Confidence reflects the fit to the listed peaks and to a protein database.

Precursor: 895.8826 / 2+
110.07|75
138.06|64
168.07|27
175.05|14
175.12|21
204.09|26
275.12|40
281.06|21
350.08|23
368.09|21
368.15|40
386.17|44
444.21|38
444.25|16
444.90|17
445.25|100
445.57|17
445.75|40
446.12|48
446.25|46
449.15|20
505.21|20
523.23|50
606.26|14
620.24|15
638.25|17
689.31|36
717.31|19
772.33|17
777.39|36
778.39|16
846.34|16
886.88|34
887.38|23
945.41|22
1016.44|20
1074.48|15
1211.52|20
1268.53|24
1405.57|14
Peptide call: HNGLT[Phospho]NEDLEAMPNR
Match probability: 99%
Molecular formula: C69H112N23O29PS; Calculated mass: 1789.7455 Da; Matched intensity: 25%; Bonds covered: 3 of 14; Neutral mass: 1789.751 Da; Residues whose order the peaks leave open: H1-E7, D8-M12, P13-N14
Annotation: [(386.17, "y3"), (368.15, "y3-H2O"), (689.31, "a6"), (886.88, "p-H2O++"), (945.41, "y8"), (175.12, "y1"), (281.06, "a3"), (505.21, "b5-H3PO4"), (717.31, "y6 or b6"), (846.34, "b7"), (1074.48, "y9 or b9"), (1405.57, "b12")]

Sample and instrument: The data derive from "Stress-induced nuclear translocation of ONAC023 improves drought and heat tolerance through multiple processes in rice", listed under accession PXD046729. Biological source: Oryza sativa. Conditions of this sample: strain: Zhonghua 11 (japonica); material: seedlings; extract: anti-FLAG immunoprecipitation, in-gel trypsin digest. The measurements were made on LTQ Orbitrap Velos. Expect fragment mass errors of up to 0.5 m/z.